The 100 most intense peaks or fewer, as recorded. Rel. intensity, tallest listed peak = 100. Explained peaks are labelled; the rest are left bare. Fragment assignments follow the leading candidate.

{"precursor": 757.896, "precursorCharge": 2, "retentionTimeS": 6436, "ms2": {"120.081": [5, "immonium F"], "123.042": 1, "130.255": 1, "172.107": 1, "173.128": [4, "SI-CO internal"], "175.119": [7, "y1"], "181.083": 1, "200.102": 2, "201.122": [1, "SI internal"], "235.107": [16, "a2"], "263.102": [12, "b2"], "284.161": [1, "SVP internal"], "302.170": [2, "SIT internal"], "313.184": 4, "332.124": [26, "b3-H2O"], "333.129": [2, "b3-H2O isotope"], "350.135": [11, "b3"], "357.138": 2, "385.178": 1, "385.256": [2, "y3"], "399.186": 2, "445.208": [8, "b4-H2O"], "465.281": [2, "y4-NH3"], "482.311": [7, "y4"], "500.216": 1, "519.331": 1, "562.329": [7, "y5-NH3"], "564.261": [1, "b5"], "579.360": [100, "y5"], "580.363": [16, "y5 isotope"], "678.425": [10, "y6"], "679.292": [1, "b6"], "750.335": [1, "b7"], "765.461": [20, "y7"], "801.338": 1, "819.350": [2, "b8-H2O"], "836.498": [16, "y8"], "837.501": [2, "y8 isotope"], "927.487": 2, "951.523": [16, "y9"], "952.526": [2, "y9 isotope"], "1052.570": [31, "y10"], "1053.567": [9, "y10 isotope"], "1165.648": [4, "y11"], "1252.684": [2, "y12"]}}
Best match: DFSITDASVPPPLR
ID confidence: 99%
PTMs: none | Chemical formula: C68H107N17O22 | Calculated mass: 1513.7777 Da | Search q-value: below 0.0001 | From protein: pullulanase (CHLRE_11g476650v5, A0A2K3D8D2) | Species: Chlamydomonas reinhardtii | Observed mass: 1513.777 Da

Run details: Biological source: Chlamydomonas reinhardtii. Conditions of this sample: material: soluble secretome of mating gametes; extract: SDS-PAGE gel slice, tryptic digest. The proteins had been digested by trypsin. Mass spectrometer: Orbitrap Fusion.